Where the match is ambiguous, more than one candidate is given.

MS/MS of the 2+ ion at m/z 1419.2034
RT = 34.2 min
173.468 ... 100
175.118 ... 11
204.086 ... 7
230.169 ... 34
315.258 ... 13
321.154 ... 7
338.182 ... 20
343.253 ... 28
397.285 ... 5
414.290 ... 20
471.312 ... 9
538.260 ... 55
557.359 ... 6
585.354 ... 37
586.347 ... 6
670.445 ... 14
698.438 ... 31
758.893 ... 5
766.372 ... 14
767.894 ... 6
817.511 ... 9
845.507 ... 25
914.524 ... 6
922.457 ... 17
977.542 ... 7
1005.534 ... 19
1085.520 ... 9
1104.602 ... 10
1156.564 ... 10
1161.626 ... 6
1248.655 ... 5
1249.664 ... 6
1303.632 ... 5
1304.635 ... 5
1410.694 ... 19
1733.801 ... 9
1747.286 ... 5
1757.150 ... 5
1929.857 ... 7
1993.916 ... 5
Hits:
#1 (+229.16)-LAGNLFC(+57.02)VGSGQTFAYGVLDAEYR (confidence 99%)
Modifications: a TMT 6/10/11-plex tag on the N-terminus and carbamidomethylation on C7; Formula: C125[13C]4H194N31[15N]O38S; Error: -4.7 ppm; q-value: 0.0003; Protein: Proteasome subunit beta (CTHT_0059780, G0SEU9); Residues: 191-214; Protein's organism: Chaetomium thermophilum; Precursor neutral mass: 2836.392 Da
Matched peaks:
mz,ion
538.260,y4
585.354,b4
230.169,whole tag
698.438,b5
343.253,b1
845.507,b6
338.182,y2
414.290,b2
1005.534,b7
1410.694,precursor-NH3²⁺
922.457,y8
766.372,y6
670.445,a5
315.258,a1
175.118,y1
1104.602,b8
1156.564,y10
471.312,b3
1733.801,y16
1085.520,y9
817.511,a6
977.542,a7
321.154,y2-NH3
1249.664,b10 iso1
1161.626,b9
557.359,a4
1304.635,y11 iso1
1248.655,b10
1303.632,y11

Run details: Organism of origin: Thermochaetoides thermophila. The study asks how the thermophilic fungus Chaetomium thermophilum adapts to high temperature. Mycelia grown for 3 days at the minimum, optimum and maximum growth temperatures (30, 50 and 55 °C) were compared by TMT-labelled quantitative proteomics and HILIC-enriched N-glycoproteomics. Conditions of this sample: strain: CGMCC 3.17990; material: mycelium; medium: CCM medium; time: 3 days growth; temperature: 30, 50 and 55 °C mixed in one TMT set; fraction: 17. Protease used: trypsin. Precursors were fragmented using HCD; instrument: Q Exactive Plus.